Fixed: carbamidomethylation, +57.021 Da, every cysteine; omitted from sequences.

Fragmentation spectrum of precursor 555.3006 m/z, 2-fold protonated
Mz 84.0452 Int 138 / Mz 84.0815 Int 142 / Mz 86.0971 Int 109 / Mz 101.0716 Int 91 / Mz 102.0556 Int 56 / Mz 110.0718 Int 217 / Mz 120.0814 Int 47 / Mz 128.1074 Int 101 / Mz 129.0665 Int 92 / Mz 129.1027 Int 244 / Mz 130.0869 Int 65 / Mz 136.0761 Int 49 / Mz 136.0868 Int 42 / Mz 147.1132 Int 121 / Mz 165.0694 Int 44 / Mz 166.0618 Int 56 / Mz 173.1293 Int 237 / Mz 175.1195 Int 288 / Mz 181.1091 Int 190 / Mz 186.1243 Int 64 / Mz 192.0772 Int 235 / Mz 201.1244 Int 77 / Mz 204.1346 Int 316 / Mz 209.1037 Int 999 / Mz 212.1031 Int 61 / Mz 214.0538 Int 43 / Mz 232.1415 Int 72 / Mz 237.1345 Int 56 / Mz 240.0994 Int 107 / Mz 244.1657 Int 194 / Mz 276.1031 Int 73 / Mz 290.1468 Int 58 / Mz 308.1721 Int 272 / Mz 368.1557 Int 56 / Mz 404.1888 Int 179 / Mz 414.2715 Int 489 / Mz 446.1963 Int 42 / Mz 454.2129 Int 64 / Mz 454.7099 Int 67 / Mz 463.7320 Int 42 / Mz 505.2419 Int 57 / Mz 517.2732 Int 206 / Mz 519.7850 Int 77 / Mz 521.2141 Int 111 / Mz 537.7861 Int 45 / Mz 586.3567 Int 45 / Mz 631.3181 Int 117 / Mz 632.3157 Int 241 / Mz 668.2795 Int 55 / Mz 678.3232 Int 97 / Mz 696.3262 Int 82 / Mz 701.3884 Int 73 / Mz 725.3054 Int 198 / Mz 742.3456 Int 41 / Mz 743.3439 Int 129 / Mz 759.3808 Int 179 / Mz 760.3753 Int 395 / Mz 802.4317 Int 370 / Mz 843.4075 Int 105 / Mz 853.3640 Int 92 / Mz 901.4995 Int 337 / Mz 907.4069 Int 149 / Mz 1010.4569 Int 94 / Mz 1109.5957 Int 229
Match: AHVTDATPLGK, uncertain; else AHVTDATPIGK, uncertain
The I/L forms fit the peaks equally well.
Precursor neutral mass: 1108.587 Da
Assignments (top candidate):
Mz 84.0452 Int 138 unassigned / Mz 84.0815 Int 142 imm(K-NH3) / Mz 86.0971 Int 109 imm(L/I) / Mz 101.0716 Int 91 unassigned / Mz 102.0556 Int 56 unassigned / Mz 110.0718 Int 217 imm(H) / Mz 120.0814 Int 47 unassigned / Mz 128.1074 Int 101 unassigned / Mz 129.0665 Int 92 unassigned / Mz 129.1027 Int 244 y1-H2O / Mz 130.0869 Int 65 y1-NH3 / Mz 136.0761 Int 49 unassigned / Mz 136.0868 Int 42 unassigned / Mz 147.1132 Int 121 y1 / Mz 165.0694 Int 44 unassigned / Mz 166.0618 Int 56 unassigned / Mz 173.1293 Int 237 VT-CO internal / Mz 175.1195 Int 288 unassigned / Mz 181.1091 Int 190 a2 / Mz 186.1243 Int 64 y2-H2O / Mz 192.0772 Int 235 unassigned / Mz 201.1244 Int 77 VT internal / Mz 204.1346 Int 316 y2 / Mz 209.1037 Int 999 b2 / Mz 212.1031 Int 61 unassigned / Mz 214.0538 Int 43 unassigned / Mz 232.1415 Int 72 unassigned / Mz 237.1345 Int 56 HV internal / Mz 240.0994 Int 107 unassigned / Mz 244.1657 Int 194 unassigned / Mz 276.1031 Int 73 unassigned / Mz 290.1468 Int 58 unassigned / Mz 308.1721 Int 272 b3 / Mz 368.1557 Int 56 unassigned / Mz 404.1888 Int 179 unassigned / Mz 414.2715 Int 489 y4 / Mz 446.1963 Int 42 unassigned / Mz 454.2129 Int 64 unassigned / Mz 454.7099 Int 67 unassigned / Mz 463.7320 Int 42 unassigned / Mz 505.2419 Int 57 unassigned / Mz 517.2732 Int 206 unassigned / Mz 519.7850 Int 77 y10 2+ / Mz 521.2141 Int 111 unassigned / Mz 537.7861 Int 45 unassigned / Mz 586.3567 Int 45 y6 / Mz 631.3181 Int 117 unassigned / Mz 632.3157 Int 241 unassigned / Mz 668.2795 Int 55 unassigned / Mz 678.3232 Int 97 b7-H2O / Mz 696.3262 Int 82 b7 / Mz 701.3884 Int 73 y7 / Mz 725.3054 Int 198 unassigned / Mz 742.3456 Int 41 unassigned / Mz 743.3439 Int 129 unassigned / Mz 759.3808 Int 179 unassigned / Mz 760.3753 Int 395 unassigned / Mz 802.4317 Int 370 y8 / Mz 843.4075 Int 105 unassigned / Mz 853.3640 Int 92 unassigned / Mz 901.4995 Int 337 y9 / Mz 907.4069 Int 149 unassigned / Mz 1010.4569 Int 94 unassigned / Mz 1109.5957 Int 229 precursor

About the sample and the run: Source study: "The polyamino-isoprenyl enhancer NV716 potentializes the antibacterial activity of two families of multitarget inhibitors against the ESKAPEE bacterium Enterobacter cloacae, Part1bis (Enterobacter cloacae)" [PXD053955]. Sample organism: Enterobacter cloacae. Experimental condition: strain: ATCC 23355; material: cell lysate; extract: streptavidin enrichment of click-labelled proteins. Protease for the digest: trypsin. The measurements were made on Q Exactive Plus. Where isotope peaks gave a fragment's charge, it was converted to its singly charged m/z.